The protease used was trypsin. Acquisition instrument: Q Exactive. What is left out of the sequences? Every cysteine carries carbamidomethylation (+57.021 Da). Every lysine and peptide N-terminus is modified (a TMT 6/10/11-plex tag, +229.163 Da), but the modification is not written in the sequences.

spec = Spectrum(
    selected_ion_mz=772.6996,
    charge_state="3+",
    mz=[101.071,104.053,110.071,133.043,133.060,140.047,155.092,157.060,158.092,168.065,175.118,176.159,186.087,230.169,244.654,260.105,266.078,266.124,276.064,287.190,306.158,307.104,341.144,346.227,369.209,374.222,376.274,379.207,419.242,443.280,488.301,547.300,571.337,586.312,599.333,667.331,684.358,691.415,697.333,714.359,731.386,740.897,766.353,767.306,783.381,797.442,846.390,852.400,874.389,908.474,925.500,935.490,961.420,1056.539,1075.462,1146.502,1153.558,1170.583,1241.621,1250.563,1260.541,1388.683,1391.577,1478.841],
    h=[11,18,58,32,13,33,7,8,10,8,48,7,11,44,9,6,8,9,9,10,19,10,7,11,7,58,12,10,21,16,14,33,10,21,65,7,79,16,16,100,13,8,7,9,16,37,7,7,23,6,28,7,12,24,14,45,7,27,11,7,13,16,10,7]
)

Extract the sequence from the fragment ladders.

Since the precursor at m/z 772.6996 has charge 3+, its neutral mass is 2315.077 Da.

y ions in order from the C-terminus, measured from water plus a proton (19.018):
y1 175.118: +156.100 = R
y2 306.158: +131.040 = M
y3 419.242: +113.084 = L/I
y4 547.300: +128.058 = Q
y5 684.358: +137.058 = H
y6 797.442: +113.084 = L/I
y7 925.500: +128.058 = Q
y8 1056.539: +131.039 = M
y9 1170.583: +114.044 = N
y10 1241.621: +71.038 = A
Delta (MH+ - last y): 1074.46 = a gap, left open

Here is the b series, read from the N-terminus and starting from a proton (1.007):
b1 287.190: +286.183 = G with the terminal +229.16
b2 374.222: +87.032 = S
b4 599.333: +225.111 = a mass that would fit P + Q
b5 714.359: +115.026 = D
b6 874.389: +160.030 = C(+57.02)
b7 961.420: +87.031 = S
b8 1075.462: +114.042 = N
b9 1146.502: +71.040 = A
b10 1260.541: +114.039 = N
b11 1391.577: +131.036 = M

Reading, N- to C-terminus: GS{225.111}DCSNANMQLHQLMR (unresolved stretches are given as masses). L is written for L/I.

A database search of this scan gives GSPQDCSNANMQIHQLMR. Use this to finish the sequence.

The gap of 225.111 is PQ, calculated 225.111.
Its calculated mass is 2315.077 Da, and the precursor gives 2315.077.

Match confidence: firm
Ions assigned: 175.118 y1 | 306.158 y2 | 419.242 y3 | 547.300 y4 | 684.358 y5 | 797.442 y6 | 925.500 y7 | 1056.539 y8 | 1170.583 y9 | 1241.621 y10 | 287.190 b1 | 374.222 b2 | 599.333 b4 | 714.359 b5 | 874.389 b6 | 961.420 b7 | 1075.462 b8 | 1146.502 b9 | 1260.541 b10 | 1391.577 b11 | 158.092 y1-17 | 667.331 y5-17 | 908.474 y7-17 | 1153.558 y9-17 | 697.333 b5-17 | 346.227 a2 | 443.280 a3 | 571.337 a4 | 846.390 a6 | 186.087 internal NA | 260.105 internal MQ | 266.124 internal HQ | 276.064 internal DC | 341.144 internal PQD | 379.207 internal QIH | 101.071 Q immonium | 104.053 M immonium | 110.071 H immonium | 133.043 C(cam) immonium | 230.169 tag ion